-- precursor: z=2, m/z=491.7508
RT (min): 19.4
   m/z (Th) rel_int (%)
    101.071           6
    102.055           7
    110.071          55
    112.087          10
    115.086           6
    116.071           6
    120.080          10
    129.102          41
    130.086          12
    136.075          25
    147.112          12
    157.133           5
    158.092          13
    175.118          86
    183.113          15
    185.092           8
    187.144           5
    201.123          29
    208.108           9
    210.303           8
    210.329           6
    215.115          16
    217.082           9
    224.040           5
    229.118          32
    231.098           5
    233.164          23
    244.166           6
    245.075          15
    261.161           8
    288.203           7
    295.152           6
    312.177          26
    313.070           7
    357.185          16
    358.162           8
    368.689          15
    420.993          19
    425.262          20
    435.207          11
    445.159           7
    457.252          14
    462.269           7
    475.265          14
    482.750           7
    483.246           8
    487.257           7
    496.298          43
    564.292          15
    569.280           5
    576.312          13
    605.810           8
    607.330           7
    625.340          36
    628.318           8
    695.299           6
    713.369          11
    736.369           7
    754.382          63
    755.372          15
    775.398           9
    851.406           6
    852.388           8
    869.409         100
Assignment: IDEEALHR
Match probability: 0.80
Alternatives: IDEEAIHR [0.20]
Assignments, assuming the first: 175.118 [y1] | 312.177 [y2] | 425.262 [y3] | 496.298 [y4] | 625.340 [y5] | 754.382 [y6] | 869.409 [y7] | 435.207 [y7 2+] | 229.118 [b2] | 358.162 [b3] | 158.092 [y1-NH3] | 295.152 [y2-NH3] | 607.330 [y5-H2O] | 736.369 [y6-H2O] | 368.689 [y6-H2O 2+] | 851.406 [y7-H2O] | 852.388 [y7-NH3] | 201.123 [a2] | 482.750 [precursor-H2O 2+] | 217.082 [int. DE-CO] | 245.075 [int. DE] | 445.159 [int. DEEA] | 102.055 [imm. E] | 110.071 [imm. H] | 112.087 [imm. R-NH3]

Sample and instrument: Protease used: trypsin. Acquisition instrument: Q Exactive HF.